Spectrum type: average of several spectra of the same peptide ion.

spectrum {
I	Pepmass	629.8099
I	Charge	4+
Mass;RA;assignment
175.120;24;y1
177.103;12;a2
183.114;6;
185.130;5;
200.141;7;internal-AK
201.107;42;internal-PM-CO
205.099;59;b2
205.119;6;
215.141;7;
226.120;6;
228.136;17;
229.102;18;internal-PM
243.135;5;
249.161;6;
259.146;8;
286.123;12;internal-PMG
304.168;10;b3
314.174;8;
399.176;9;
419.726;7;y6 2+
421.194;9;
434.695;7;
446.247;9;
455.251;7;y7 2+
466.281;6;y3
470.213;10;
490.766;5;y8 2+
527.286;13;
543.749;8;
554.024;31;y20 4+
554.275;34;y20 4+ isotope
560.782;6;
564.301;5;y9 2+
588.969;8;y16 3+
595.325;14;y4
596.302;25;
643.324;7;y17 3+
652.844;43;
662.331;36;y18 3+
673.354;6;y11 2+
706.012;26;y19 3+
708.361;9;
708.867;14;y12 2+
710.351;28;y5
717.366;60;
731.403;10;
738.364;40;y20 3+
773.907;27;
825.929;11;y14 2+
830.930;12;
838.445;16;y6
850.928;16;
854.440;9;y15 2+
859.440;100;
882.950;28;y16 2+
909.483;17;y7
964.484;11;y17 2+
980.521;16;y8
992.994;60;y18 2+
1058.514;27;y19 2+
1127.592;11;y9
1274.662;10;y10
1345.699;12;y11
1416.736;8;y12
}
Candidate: FGVPMGYGGPHAAFFAAKDEYKR 99%
Molecular formula: C118H166N30O30S
Cleavages seen: 19 of 22
Source protein: Glycine dehydrogenase (decarboxylating) (gcvP, P33195)
Protein positions: 273-295
Species: Escherichia coli
Order not fixed by the main ion series: F1-G2, P10-H11, Y21-K22

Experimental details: This one is from Escherichia coli. The data were collected using HCD fragmentation.